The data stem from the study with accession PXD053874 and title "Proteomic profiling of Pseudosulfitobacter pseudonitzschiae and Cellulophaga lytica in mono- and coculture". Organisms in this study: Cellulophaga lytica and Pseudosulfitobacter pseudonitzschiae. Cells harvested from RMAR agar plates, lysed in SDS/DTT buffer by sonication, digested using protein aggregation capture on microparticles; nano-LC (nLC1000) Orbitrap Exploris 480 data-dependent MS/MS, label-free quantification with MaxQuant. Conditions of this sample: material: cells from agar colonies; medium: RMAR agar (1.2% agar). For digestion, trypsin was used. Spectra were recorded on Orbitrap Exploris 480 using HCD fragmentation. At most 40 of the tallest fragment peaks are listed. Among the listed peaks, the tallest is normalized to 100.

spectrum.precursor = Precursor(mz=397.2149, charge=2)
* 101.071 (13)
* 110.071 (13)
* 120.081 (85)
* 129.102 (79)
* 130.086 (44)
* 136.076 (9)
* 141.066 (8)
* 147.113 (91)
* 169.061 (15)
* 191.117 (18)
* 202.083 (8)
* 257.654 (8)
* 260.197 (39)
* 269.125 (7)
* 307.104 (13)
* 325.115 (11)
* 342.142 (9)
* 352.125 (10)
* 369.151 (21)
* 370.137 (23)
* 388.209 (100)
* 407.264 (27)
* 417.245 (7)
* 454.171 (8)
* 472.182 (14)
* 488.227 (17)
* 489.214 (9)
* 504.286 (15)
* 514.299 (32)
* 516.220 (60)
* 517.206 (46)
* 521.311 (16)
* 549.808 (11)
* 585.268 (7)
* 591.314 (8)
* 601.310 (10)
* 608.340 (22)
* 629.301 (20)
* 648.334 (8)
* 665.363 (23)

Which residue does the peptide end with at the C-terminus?
The residue is lysine (K).

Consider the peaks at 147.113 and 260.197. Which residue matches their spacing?
Between the peaks lies a gap of 113.084, matching leucine or isoleucine (L/I), for which the residue mass is 113.084.

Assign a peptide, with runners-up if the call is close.
QGSNFLK
Confidence in the match: secure

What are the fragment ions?
precursor-H2O++ = 388.209, y1 = 147.113, Imm-F = 120.081, y1-H2O = 129.102, b5-H2O = 516.220, b5-NH3 = 517.206, y1-NH3 = 130.086, y2 = 260.197, y3 = 407.264, y6 = 665.363, b4-NH3 = 370.137, y5 = 608.340, b4-H2O = 369.151, b6-H2O = 629.301, y4 = 521.311, b2-NH3 = 169.061, y4-NH3 = 504.286, a1 = 101.071, y5-NH3 = 591.314, y6-NH3 = 648.334, internal SN = 202.083

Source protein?
Elongation factor G (fusA, F0REZ0, Cellulophaga lytica), residues 151 to 157.

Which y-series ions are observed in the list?
y1, y2, y3, y4, y5 and y6.

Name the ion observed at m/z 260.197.
The m/z 260.197 peak is y2, meaning the last 2 residues (LK), charge 1+.

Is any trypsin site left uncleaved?
There are none.